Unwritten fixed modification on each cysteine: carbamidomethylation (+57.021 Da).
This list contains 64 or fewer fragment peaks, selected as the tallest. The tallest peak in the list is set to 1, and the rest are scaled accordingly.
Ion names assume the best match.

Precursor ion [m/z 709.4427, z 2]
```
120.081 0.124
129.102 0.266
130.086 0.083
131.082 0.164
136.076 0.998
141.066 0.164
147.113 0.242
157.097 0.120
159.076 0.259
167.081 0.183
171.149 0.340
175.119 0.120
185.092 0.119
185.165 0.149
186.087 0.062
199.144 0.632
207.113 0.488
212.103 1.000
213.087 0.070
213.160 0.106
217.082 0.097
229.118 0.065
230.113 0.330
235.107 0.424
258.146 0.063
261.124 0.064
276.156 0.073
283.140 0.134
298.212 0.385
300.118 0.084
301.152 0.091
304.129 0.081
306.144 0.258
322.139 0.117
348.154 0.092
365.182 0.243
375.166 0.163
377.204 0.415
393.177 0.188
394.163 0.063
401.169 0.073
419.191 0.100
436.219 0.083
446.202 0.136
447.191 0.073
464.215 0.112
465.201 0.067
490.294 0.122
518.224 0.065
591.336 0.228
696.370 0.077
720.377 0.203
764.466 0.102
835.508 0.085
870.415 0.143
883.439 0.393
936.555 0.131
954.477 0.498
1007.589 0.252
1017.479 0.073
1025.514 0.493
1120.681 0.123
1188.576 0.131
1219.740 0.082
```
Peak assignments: y1-H2O (129.10), y1-NH3 (130.09), imm(Y) (136.08), y1 (147.11), a2 (171.15), b2 (199.14), internal-TAG-H2O (212.10), internal-TAG (230.11), b3 (298.21), internal-ATAG (301.15), y7 (764.47), y8 (835.51), y9 (936.56), y10 (1007.59), y11 (1120.68), y12 (1219.74)
Peptide candidates:
  VVVIATAGVYGIKK, probability 99%
Mods: none
Formula: C67H116N16O17
Calculated monoisotopic mass: 1416.8704 Da
Precursor error: +0.3 ppm
Matched intensity: 40%
Protein match: Uncharacterized protein (Esi_0063_0082, D7G5A1)
Residues: 126-139
Order not fixed by the main ion series: G8-K13

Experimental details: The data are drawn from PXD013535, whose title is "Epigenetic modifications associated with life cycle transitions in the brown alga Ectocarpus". In terms of species, the sample is from Ectocarpus siliculosus. Recorded for this sample: strain: Ec32; material: histones from isolated nuclei; extract: acid-extracted histones, SDS-PAGE gel band, protease digest. Proteolysis was carried out with trypsin. Spectra from Q Exactive HF-X, fragmentation method HCD.